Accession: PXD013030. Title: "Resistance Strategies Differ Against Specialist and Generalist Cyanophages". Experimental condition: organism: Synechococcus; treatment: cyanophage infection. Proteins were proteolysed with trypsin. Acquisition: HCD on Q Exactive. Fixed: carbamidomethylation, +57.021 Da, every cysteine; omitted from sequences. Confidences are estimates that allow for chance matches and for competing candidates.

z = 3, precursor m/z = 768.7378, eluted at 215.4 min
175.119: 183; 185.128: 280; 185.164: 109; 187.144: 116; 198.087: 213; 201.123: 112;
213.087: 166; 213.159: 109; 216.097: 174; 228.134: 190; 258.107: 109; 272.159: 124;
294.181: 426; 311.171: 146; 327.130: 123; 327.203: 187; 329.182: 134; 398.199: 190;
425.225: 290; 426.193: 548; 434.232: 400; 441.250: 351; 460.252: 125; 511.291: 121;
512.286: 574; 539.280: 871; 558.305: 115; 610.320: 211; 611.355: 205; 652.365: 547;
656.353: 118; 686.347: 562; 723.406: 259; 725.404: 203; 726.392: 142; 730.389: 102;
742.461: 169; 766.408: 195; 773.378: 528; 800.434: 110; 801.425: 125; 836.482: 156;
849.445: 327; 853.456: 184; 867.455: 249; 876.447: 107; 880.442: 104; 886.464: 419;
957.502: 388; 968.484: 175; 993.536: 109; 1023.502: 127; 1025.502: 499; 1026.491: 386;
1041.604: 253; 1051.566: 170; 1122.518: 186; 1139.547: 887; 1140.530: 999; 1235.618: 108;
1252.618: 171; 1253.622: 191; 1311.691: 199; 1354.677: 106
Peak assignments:
- 175.119: y(1)
- 460.252: y(4)
- 686.347: y(6)
- 773.378: y(7)
- 886.464: y(8)
- 957.502: y(9)
- 1311.691: y(13)
- 656.353: y(13)^2
- 880.442: b(9)
- 258.107: b(3)-H2O
Proposed peptide: TSSLASSFVLPSGIALSPEGLDR
Confidence: 90%
Molecular formula: C101H166N26O35
Theoretical neutral mass: 2303.2009 Da
Precursor error: -4.0 ppm
Share of listed intensity explained: 17%
Bond coverage: 8 of 22
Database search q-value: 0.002
Another precursor seems to contribute: ALPDGGVIINTLNGDQNVAFFK/3 at m/z 768.41, with b(2) 185.128, y(2) 294.181, y(3) 441.250, y(4) 512.286, b(7) 610.320, y(5) 611.355, b(8) 723.406, y(6) 725.404, y(7) 853.456, y(8) 968.484, y(9) 1025.502, y(10) 1139.547